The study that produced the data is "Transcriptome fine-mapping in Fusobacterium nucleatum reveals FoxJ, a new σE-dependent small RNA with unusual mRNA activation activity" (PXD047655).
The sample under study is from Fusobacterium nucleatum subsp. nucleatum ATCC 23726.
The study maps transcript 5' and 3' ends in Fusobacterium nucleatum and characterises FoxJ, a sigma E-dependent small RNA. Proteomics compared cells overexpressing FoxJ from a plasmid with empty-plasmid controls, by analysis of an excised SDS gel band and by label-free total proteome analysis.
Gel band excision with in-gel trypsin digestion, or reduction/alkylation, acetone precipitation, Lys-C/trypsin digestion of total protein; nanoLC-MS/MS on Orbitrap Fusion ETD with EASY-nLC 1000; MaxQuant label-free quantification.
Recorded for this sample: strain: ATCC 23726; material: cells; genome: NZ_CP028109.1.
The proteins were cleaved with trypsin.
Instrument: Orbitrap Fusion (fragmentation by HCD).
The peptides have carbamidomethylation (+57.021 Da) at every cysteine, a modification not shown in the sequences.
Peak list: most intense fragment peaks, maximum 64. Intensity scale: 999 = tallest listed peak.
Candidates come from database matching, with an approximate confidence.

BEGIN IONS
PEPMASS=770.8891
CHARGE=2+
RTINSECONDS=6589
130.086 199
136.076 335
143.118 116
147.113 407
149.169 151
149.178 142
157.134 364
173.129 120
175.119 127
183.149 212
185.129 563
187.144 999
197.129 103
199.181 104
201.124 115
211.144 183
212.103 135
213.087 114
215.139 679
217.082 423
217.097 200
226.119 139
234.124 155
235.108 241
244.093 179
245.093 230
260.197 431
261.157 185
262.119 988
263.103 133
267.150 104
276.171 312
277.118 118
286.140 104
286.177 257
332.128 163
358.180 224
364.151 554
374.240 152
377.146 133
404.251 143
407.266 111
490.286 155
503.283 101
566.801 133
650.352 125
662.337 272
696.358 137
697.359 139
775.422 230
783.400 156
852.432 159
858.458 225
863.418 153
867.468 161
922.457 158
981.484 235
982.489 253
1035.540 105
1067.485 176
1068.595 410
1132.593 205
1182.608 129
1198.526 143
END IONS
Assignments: 147.113: y_1; 260.197: y_2; 490.286: y_4; 662.337: y_6; 775.422: y_7; 922.457: y_8; 1035.540: y_9; 1132.593: y_10; 566.801: y_10++; 697.359: y_12++; 262.119: b_2; 130.086: y_1-NH3; 858.458: y_8-CH4SO; 1068.595: y_10-CH4SO; 245.093: b_2-NH3; 234.124: a_2; 286.140: internal IGD; 358.180: internal PLM(ox)
Proposed peptide: FNFPLM(ox)IGDETLK [0.99]
Error: -0.4 ppm; Precursor neutral mass: 1539.764 Da
Probably co-isolated: IAAGDMEAMFELNK, charge 2, m/z 770.36; its peaks: 185.129: b_2; 261.157: y_2; 374.240: y_3; 503.283: y_4; 650.352: y_5; 852.432: y_7